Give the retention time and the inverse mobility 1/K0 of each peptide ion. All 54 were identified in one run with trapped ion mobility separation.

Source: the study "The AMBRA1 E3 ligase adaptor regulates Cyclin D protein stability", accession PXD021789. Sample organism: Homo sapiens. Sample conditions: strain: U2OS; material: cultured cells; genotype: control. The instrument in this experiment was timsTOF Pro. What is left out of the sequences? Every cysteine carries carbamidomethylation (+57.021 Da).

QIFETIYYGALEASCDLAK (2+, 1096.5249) RT 35.0 min; 1/K0 = 1.245
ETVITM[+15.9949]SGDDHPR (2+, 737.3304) RT 6.2 min; 1/K0 = 1.011
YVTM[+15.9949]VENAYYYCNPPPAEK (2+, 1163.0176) RT 17.9 min; 1/K0 = 1.235
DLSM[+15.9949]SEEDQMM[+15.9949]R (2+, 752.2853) RT 9.4 min; 1/K0 = 0.994
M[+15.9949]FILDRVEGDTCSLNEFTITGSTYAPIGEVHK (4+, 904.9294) RT 28.8 min; 1/K0 = 1.136
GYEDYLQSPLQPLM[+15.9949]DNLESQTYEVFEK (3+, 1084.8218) RT 34.4 min; 1/K0 = 1.097
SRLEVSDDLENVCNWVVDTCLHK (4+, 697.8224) RT 29.2 min; 1/K0 = 0.918
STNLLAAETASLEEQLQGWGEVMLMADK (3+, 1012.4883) RT 46.1 min; 1/K0 = 1.198
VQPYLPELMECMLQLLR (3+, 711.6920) RT 46.9 min; 1/K0 = 0.955
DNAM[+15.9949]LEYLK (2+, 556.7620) RT 14.5 min; 1/K0 = 0.901
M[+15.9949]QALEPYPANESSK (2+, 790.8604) RT 11.0 min; 1/K0 = 1.027
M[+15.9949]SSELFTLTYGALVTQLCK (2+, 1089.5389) RT 35.5 min; 1/K0 = 1.248
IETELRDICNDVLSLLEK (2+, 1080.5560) RT 36.7 min; 1/K0 = 1.242
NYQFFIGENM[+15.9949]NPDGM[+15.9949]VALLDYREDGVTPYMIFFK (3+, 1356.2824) RT 38.2 min; 1/K0 = 1.211
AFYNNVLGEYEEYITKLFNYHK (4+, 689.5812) RT 39.3 min; 1/K0 = 0.901
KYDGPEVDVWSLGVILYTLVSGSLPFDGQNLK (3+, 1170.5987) RT 47.1 min; 1/K0 = 1.139
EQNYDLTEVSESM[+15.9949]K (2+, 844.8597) RT 13.7 min; 1/K0 = 1.071
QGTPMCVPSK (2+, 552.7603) RT 8.8 min; 1/K0 = 0.871
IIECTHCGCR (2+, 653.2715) RT 1.6 min; 1/K0 = 0.955
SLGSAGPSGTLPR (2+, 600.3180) RT 12.1 min; 1/K0 = 0.914
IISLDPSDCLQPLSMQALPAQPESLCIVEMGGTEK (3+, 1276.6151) RT 35.5 min; 1/K0 = 1.178
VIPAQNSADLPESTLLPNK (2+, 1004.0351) RT 21.6 min; 1/K0 = 1.184
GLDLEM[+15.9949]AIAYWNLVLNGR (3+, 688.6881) RT 42.8 min; 1/K0 = 0.957
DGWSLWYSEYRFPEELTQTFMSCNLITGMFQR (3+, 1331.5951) RT 45.2 min; 1/K0 = 1.198
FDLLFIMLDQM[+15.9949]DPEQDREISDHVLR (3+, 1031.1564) RT 35.1 min; 1/K0 = 1.109
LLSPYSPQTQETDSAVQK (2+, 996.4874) RT 15.8 min; 1/K0 = 1.171
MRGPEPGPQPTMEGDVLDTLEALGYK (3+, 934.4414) RT 33.6 min; 1/K0 = 1.009
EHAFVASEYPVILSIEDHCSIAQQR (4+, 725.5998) RT 26.4 min; 1/K0 = 0.962
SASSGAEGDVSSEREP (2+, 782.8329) RT 6.7 min; 1/K0 = 1.006
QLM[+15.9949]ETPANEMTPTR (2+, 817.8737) RT 12.0 min; 1/K0 = 1.036
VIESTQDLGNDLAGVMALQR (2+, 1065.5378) RT 28.0 min; 1/K0 = 1.221
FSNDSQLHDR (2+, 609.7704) RT 3.3 min; 1/K0 = 0.917
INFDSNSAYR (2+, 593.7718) RT 12.4 min; 1/K0 = 0.883
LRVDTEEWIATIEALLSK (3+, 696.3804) RT 42.7 min; 1/K0 = 0.969
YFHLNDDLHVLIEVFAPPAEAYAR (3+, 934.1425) RT 37.6 min; 1/K0 = 0.999
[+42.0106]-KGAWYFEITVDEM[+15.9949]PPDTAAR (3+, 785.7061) RT 31.2 min; 1/K0 = 0.896
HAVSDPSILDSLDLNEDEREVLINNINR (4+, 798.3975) RT 29.1 min; 1/K0 = 1.059
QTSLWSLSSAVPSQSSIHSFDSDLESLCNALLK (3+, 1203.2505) RT 39.2 min; 1/K0 = 1.198
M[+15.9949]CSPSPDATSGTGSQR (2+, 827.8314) RT 4.2 min; 1/K0 = 1.030
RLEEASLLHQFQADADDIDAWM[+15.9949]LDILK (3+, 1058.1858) RT 36.2 min; 1/K0 = 1.120
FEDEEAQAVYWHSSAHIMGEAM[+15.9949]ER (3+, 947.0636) RT 20.4 min; 1/K0 = 1.042
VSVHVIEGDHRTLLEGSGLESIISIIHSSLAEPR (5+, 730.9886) RT 36.2 min; 1/K0 = 1.028
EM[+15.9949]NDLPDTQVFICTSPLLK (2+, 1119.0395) RT 28.9 min; 1/K0 = 1.254
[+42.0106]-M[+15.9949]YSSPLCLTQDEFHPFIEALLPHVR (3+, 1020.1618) RT 39.7 min; 1/K0 = 1.210
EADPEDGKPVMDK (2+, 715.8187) RT 6.0 min; 1/K0 = 0.995
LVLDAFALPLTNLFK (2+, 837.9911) RT 41.9 min; 1/K0 = 1.104
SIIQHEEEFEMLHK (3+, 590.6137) RT 17.5 min; 1/K0 = 0.864
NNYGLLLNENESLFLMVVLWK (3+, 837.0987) RT 45.6 min; 1/K0 = 1.069
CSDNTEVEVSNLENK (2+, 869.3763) RT 13.3 min; 1/K0 = 1.078
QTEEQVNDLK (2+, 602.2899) RT 6.2 min; 1/K0 = 0.917
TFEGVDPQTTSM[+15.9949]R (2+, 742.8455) RT 11.3 min; 1/K0 = 0.992
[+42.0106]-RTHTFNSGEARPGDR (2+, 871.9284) RT 15.1 min; 1/K0 = 1.067
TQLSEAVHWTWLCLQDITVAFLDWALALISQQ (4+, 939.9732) RT 47.6 min; 1/K0 = 1.151
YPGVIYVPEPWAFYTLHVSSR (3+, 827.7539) RT 34.4 min; 1/K0 = 1.065